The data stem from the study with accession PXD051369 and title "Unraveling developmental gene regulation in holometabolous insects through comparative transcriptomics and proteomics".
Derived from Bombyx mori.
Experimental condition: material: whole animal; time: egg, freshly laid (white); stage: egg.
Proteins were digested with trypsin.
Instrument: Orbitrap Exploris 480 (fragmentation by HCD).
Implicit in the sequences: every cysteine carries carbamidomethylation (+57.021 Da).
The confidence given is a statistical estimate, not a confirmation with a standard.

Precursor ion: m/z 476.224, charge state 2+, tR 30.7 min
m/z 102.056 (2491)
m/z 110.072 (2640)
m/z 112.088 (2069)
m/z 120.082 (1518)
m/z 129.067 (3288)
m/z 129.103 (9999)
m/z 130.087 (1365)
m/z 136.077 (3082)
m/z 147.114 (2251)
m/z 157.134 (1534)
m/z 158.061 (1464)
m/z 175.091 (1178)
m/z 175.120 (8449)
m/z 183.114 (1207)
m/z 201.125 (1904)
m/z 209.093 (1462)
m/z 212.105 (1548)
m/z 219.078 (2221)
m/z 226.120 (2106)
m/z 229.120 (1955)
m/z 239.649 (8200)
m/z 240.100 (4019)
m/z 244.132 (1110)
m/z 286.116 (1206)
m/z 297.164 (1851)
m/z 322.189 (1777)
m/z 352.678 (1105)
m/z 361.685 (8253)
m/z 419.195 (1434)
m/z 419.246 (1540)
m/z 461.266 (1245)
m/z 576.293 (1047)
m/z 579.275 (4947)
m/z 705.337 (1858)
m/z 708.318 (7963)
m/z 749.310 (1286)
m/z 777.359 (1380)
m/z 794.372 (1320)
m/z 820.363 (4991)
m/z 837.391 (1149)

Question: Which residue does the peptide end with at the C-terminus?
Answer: Arginine [R].

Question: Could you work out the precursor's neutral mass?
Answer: Subtract 1.00728 from the m/z and multiply the result by 2: 950.433 Da.

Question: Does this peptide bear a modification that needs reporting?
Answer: None to report.

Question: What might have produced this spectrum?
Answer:
#1 DKECPFR (very strong, 98%)

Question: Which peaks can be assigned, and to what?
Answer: 102.056: imm. E; 112.088: imm. R-NH3; 120.082: imm. F; 175.120: y1; 226.120: b2-H2O; 244.132: b2; 322.189: y2; 419.246: y3; 579.275: y4; 708.318: y5

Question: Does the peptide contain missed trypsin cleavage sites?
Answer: Missed cleavage count: 1; located after K2.

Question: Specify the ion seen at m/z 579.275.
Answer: m/z 579.275 is labelled y4, which refers to the last 4 residues (CPFR), charge 1+.